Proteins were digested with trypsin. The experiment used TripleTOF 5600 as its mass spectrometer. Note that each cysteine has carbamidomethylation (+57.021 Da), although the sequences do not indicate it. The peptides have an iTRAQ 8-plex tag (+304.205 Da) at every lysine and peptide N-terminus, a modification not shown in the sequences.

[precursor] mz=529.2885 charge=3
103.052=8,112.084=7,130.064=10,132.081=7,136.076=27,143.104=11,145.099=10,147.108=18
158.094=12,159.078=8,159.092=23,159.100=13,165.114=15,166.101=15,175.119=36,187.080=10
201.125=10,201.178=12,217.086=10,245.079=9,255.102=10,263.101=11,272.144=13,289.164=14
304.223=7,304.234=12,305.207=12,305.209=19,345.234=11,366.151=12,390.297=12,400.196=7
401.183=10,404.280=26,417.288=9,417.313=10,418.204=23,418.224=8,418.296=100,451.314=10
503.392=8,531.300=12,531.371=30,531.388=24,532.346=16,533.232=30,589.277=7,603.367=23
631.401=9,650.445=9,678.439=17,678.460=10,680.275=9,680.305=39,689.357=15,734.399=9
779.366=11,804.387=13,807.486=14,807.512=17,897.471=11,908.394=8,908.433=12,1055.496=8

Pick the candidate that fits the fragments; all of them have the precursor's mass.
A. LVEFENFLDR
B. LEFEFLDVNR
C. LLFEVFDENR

LLFEVFDENR, candidate C. b and y ions that find a matching peak: 2 for A, 3 for B and 12 for C.

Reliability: 0.99
Fragment annotation:
158.094: y(1)-NH3
175.119: y(1)
289.164: y(2)
390.297: a(1)
400.196: y(3)-H2O
401.183: y(3)-NH3
418.204: y(3)
418.296: b(1)
503.392: a(2)
531.388: b(2)
533.232: y(4)
650.445: a(3)
678.439: b(3)
680.305: y(5)
779.366: y(6)
807.486: b(4)
908.394: y(7)
1055.496: y(8)